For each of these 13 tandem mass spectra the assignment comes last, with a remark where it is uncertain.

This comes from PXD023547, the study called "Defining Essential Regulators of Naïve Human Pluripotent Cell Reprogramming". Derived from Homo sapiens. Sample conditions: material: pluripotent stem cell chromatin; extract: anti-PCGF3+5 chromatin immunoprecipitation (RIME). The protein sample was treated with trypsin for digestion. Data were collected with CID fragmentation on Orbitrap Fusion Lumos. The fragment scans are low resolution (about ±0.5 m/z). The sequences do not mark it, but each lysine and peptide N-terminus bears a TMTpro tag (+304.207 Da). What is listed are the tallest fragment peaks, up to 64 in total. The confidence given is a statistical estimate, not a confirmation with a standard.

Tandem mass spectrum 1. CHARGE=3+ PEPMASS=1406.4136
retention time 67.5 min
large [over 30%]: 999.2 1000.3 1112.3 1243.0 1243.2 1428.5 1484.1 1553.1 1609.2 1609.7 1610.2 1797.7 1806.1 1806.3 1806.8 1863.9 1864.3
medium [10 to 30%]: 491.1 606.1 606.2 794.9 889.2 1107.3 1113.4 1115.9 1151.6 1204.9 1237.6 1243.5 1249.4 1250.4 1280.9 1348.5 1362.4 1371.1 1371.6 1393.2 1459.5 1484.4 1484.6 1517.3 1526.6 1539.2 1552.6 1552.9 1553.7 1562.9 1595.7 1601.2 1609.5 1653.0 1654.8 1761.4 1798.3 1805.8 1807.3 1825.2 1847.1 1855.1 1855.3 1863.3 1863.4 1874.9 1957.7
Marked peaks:
- y8+, 999.2
- y24++, 1806.3
- b18++, 1553.1
- y25++, 1863.9
- b19++, 1609.2
- y8+ M+1, 1000.3
- y20++, 1243.0
- y9+, 1112.3
- b17++, 1484.1
- b2+, 491.1
- y10+, 1249.4
- y11+, 1362.4
- b12++, 1151.6
- b3+, 606.1
- b11++, 1115.9
- b15++, 1371.6
- y21++, 1459.5
- b25++, 1957.7
- y9+ M+1, 1113.4
- y26+++, 1280.9
Peptide call: ADN(+0.98)KFNKEQQNAFYEILHLPNLNEEQR picked at isotope +1
ID confidence: 0.75
Also possible: none found

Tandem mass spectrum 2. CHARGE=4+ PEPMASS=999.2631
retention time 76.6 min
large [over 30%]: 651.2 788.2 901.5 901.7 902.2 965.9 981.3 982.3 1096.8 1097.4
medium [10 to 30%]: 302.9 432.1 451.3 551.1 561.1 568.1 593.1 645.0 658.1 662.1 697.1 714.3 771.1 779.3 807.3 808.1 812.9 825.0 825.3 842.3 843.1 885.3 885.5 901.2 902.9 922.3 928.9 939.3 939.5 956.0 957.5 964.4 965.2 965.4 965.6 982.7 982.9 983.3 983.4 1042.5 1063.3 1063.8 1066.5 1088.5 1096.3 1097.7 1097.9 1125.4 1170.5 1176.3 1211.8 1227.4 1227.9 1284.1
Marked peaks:
- y16++, 1096.8
- b12++, 901.5
- y3+, 651.2
- y1+, 451.3
- y18++, 1227.4
- b15++, 1063.3
- y17++, 1170.5
- y4+, 779.3
Peptide call: EQQNAFYEILNM(+15.99)PNLNEEQRN(+0.98)GFIQSLK picked at isotope +1
ID confidence: 0.40
Also possible: none found

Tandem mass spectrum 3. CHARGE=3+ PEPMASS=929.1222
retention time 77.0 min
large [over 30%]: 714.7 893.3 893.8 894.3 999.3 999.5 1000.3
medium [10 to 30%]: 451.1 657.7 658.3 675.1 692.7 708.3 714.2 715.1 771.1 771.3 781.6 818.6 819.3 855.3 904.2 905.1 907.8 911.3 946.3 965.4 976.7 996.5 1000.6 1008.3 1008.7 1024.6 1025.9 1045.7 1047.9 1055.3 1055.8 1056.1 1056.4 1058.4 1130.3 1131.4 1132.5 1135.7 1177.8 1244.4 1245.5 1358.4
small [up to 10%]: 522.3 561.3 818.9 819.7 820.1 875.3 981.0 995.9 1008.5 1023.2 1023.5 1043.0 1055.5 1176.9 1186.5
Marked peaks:
- b12++, 893.8
- y8+, 999.3
- y6-NH3+ or b10++, 771.3
- y10+, 1244.4
- y5+, 675.1
- y9+, 1130.3
- y10+ M+1, 1245.5
- y17++, 1047.9
- b15++, 1055.3
- y9+ M+1, 1131.4
- y4+, 561.3
- b17++, 1176.9
- b5+, 875.3
Peptide call: EQQNAFYEILNMPNLNEEQR picked at isotope +1
ID confidence: 0.45
Also possible: EQQN(+0.98)AFYEILNMPNLNEEQR 0.10; EQQNAFYEILNMPN(+0.98)LNEEQR 0.10; EQQNAFYEILN(+0.98)MPNLNEEQR 0.10

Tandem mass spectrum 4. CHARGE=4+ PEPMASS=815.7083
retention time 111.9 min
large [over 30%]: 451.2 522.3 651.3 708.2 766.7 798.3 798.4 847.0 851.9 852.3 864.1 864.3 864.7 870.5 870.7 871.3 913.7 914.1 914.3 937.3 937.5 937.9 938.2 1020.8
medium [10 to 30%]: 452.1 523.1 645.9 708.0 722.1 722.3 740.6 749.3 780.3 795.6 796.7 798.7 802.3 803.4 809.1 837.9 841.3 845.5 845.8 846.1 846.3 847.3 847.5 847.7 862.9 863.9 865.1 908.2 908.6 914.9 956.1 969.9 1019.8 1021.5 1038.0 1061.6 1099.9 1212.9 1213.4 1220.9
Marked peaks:
- y2+, 522.3
- y1+, 451.2
- b5+, 864.3
- y3+, 651.3
- b10++, 864.1
- y12++, 766.7
- y1+ M+1, 452.1
- y2+ M+1, 523.1
- y4+, 722.3
- b12++, 956.1
Peptide call: NGFIQSLKDDPSQSANLLAEAK picked at isotope +1
ID confidence: 0.70
Also possible: N(+0.98)GFIQSLKDDPSQSANLLAEAK 0.10

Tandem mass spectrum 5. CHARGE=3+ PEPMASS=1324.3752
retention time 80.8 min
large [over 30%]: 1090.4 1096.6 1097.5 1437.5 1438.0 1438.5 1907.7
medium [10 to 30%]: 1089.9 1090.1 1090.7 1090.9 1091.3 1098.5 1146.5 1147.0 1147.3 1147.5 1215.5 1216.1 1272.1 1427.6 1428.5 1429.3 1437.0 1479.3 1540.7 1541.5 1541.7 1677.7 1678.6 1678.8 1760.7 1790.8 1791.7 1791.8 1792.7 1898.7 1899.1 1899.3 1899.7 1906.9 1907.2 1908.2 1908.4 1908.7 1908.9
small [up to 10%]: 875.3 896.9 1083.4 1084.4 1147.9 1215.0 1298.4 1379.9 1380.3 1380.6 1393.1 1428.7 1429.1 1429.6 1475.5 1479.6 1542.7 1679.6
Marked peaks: no assignments
Peptide call: no peptide assigned

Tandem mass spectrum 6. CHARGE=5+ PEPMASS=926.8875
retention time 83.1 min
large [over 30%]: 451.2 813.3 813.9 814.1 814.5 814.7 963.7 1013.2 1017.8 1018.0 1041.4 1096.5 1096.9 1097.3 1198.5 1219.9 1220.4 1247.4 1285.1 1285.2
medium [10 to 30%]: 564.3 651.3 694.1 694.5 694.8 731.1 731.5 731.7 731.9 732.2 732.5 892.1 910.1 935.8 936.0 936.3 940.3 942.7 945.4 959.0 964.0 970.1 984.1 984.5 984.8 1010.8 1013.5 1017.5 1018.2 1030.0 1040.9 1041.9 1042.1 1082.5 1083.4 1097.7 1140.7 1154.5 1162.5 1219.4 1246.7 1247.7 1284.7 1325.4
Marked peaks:
- y16++, 1096.9
- b12++, 1041.4
- y1+, 451.2
- b15++, 1220.4
- y18+++ or y11++, 813.3
- b11++, 984.5
- y2+, 564.3
- y3+, 651.3
- y16+++, 731.5
- y17++, 1162.5
- b23+++, 1140.7
- b14++, 1154.5
- y18++, 1219.4
- b27+++, 1284.7
Peptide call: FN(+0.98)KDQQSAFYEILNMPNLNEEQRN(+0.98)GFIQSLK
ID confidence: 0.20
Also possible: FNKDQ(+0.98)QSAFYEILNMPNLNEEQRN(+0.98)GFIQSLK 0.10; FNKDQQ(+0.98)SAFYEILNMPNLNEEQRN(+0.98)GFIQSLK 0.10; FNKDQQSAFYEILN(+0.98)MPNLNEEQRN(+0.98)GFIQSLK 0.05
The doubt is over which residue is modified.

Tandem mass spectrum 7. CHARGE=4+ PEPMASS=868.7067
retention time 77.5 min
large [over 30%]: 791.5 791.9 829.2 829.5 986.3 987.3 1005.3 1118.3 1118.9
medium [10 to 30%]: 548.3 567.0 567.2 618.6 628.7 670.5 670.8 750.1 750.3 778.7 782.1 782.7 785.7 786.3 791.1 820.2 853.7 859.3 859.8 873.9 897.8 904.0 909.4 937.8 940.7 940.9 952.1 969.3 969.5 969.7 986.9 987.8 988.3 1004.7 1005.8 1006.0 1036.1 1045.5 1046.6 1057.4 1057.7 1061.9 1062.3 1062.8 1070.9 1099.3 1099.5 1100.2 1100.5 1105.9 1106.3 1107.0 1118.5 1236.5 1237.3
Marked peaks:
- y8+, 986.3
- b15+++, 829.5
- b14+++, 791.9
- b13++, 1118.9
- b11++, 1005.3
- y8-NH3+ or y21+++, 969.3
- y9+, 1099.3
- b12++, 1061.9
- b2+, 567.2
- y16++, 986.9
- y10+, 1236.5
- b7++, 750.3
- b10++, 940.9
- b9++, 859.3
Peptide call: FN(+0.98)KEQQN(+0.98)AFYEILHLPNLTEEQR
ID confidence: 0.55
Also possible: FN(+0.98)KEQQ(+0.98)NAFYEILHLPNLTEEQR 0.20; FNKEQ(+0.98)QN(+0.98)AFYEILHLPNLTEEQR 0.10; FN(+0.98)KEQ(+0.98)QNAFYEILHLPNLTEEQR 0.05
The doubt is over which residue is modified.

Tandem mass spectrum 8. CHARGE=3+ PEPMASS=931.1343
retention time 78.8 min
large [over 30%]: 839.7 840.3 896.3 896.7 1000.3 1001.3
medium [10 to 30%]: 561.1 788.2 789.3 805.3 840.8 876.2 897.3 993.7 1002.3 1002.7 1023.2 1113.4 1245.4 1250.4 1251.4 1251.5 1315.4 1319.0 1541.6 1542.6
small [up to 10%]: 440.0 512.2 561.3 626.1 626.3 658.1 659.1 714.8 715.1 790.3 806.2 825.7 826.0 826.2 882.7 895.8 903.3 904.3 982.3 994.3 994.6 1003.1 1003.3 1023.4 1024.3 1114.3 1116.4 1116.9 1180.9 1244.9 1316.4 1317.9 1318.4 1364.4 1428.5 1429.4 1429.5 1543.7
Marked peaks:
- y8+, 1000.3
- b12++, 896.7
- y8+ M+1, 1001.3
- b11++, 839.7
- b4-NH3+, 788.2
- b10+, 1541.6
- b10+ M+1, 1542.6
- b4+, 805.3
- b8+, 1315.4
- y10+, 1250.4
- b18++, 1245.4
- y10+ M+1, 1251.4
- y16++, 993.7
- y9+, 1113.4
- b5+, 876.2
- b6+, 1023.2
- y4+, 561.1
- b9+, 1428.5
- b16++, 1116.4
- b17++, 1180.9
- y8-H2O+, 982.3
- b4+ M+1, 806.2
- y9+ M+1, 1114.3
- b6++, 512.2
- y5-NH3+, 659.1
- b8+ M+1, 1316.4
- b9+ M+1, 1429.4
- y7+, 903.3
Peptide call: EQQN(+0.98)AFYEILHLPNLN(+0.98)EEQR
ID confidence: 0.50
Also possible: EQQN(+0.98)AFYEILHLPN(+0.98)LNEEQR 0.15; EQ(+0.98)QNAFYEILHLPNLN(+0.98)EEQR 0.10; EQQ(+0.98)NAFYEILHLPNLN(+0.98)EEQR 0.10
The doubt is over which residue is modified.

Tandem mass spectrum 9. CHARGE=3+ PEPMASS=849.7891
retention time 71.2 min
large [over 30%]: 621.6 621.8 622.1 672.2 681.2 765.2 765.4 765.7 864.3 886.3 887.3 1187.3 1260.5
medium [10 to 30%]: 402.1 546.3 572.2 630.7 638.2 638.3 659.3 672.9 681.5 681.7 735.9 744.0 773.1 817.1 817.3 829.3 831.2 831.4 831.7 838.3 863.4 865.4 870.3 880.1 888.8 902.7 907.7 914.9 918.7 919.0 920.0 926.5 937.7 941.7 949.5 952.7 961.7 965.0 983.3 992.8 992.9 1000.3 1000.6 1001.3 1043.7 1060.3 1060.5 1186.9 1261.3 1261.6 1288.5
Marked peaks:
- y9+, 886.3
- b11-H2O++, 765.2
- y9+ M+1, 887.3
- b10++, 681.2
- b9+, 1260.5
- b5+, 864.3
- b20++, 1187.3
- b10-H2O++, 672.2
- y8+, 817.3
- y10+, 1000.3
- b3+, 638.2
- y5+, 546.3
- b5+ M+1, 865.4
- b12++, 831.4
- b7+, 1060.5
- y6+, 659.3
Peptide call: GYLPEPVTVTWNS(-18.01)GTLTNGVR
ID confidence: 0.80
Also possible: GYLPEPVTVTWNSGT(-18.01)LTNGVR 0.05
The doubt is over which residue is modified.

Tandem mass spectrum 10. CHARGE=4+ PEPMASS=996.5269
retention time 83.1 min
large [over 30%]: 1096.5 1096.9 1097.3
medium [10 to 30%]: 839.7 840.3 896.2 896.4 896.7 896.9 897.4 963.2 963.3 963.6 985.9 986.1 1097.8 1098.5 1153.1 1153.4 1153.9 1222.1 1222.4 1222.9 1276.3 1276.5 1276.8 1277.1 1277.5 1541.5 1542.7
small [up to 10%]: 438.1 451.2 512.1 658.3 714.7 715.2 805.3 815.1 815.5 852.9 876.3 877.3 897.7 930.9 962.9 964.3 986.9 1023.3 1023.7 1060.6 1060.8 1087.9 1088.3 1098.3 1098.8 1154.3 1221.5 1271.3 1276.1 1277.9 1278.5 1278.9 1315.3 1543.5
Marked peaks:
- y16++, 1096.9
- y7+, 1097.3
- b12++, 896.7
- y18++, 1222.1
- b11++, 839.7
- b10+, 1541.5
- b10+ M+1, 1542.7
- y17++, 1153.4
- b5+, 876.3
- y1+, 451.2
- b6+, 1023.3
- b8+, 1315.3
- b4+, 805.3
Peptide call: EQQN(+0.98)AFYEILHLPNLNEEQRNGFIQ(+0.98)SLK
ID confidence: 0.25
Also possible: EQQN(+0.98)AFYEILHLPNLNEEQRN(+0.98)GFIQSLK 0.20; EQQ(+0.98)NAFYEILHLPNLNEEQRNGFIQ(+0.98)SLK 0.10; EQ(+0.98)QNAFYEILHLPNLNEEQRNGFIQ(+0.98)SLK 0.10
The doubt is over which residue is modified.

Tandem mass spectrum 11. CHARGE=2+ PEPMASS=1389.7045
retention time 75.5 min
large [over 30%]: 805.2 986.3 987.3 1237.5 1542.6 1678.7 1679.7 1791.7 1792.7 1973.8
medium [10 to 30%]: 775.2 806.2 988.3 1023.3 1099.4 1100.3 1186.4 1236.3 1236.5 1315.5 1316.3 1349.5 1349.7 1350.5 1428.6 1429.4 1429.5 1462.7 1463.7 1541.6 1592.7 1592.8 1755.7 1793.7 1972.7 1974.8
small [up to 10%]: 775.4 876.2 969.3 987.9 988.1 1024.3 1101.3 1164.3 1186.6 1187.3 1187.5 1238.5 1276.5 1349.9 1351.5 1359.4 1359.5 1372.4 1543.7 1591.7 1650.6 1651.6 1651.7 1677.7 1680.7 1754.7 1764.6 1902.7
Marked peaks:
- b12+, 1791.7
- y16+, 1973.8
- b11+, 1678.7
- b4+, 805.2
- y10+, 1237.5
- b10+, 1541.6
- b8+, 1315.5
- y11+, 1350.5
- b9+, 1428.6
- b4+ M+1, 806.2
- y14+, 1755.7
- y12+, 1463.7
- y16+ M+1, 1974.8
- b6+, 1023.3
- b7+, 1186.4
- y6+, 775.2
- y13+, 1592.8
- y15+, 1902.7
- y10+ M+1, 1238.5
- y8-H2O+, 969.3
- y16++, 987.9
- a11+, 1650.6
- b6+ M+1, 1024.3
- b5+, 876.2
- y11+ M+1, 1351.5
Peptide call: EQQN(+0.98)AFYEILHLPN(+0.98)LTEEQR
ID confidence: 0.45
Also possible: EQQN(+0.98)AFYEILHLPNLTEEQR picked at isotope +1 0.40; EQ(+0.98)QNAFYEILHLPN(+0.98)LTEEQR 0.05

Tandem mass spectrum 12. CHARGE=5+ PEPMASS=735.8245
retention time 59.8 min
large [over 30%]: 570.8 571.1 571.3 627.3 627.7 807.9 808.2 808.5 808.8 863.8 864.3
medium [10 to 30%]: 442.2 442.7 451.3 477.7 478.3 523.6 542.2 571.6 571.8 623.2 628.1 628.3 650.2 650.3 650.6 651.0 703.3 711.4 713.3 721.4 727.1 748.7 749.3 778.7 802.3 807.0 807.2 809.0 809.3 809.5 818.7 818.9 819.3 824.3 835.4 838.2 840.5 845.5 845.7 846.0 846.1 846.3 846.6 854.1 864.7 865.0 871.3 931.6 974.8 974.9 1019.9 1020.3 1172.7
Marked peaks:
- y5++, 570.8
- y6++, 627.3
- b10++, 863.8
- b3+, 623.2
- b13++, 1019.9
- b5-H2O+, 846.3
- y1+, 451.3
- y13++, 974.9
Peptide call: NGFIQSLKDDPSQS(-18.01)TNVLGEAKK
ID confidence: 0.50
Also possible: NGFIQSLKDDPSQST(-18.01)NVLGEAKK 0.30; NGFIQSLKDDPS(-18.01)QSTNVLGEAKK 0.05
The doubt is over which residue is modified.

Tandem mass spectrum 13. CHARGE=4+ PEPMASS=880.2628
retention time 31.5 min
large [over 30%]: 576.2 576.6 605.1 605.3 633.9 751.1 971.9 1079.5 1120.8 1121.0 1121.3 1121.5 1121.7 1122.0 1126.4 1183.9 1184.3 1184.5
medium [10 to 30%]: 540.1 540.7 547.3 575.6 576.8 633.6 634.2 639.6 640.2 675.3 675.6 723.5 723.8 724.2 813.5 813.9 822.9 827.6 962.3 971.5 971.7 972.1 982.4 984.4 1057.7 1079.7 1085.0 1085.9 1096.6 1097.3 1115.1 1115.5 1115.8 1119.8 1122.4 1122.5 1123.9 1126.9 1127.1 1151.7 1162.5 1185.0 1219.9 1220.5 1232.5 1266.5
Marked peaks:
- y5++ or b5++, 576.2
- b13++, 1183.9
- y3+, 605.1
- b15+++, 971.9
- y6++, 633.9
- y12++, 1121.0
- b12++, 1126.4
- b4+, 1079.5
- b7++, 675.3
- b8++ or y11+++, 723.8
- y5+, 1151.7
- y11++, 1085.0
- y14+++, 813.9
- y14++, 1219.9
- y6+, 1266.5
Peptide call: KLNDAQAPKEEDN(+0.98)NKPGK
ID confidence: 0.90
Also possible: KLNDAQAPKEEDNN(+0.98)KPGK 0.05
The doubt is over which residue is modified.
Formula: C123[13C]35H262N30[15N]10O47
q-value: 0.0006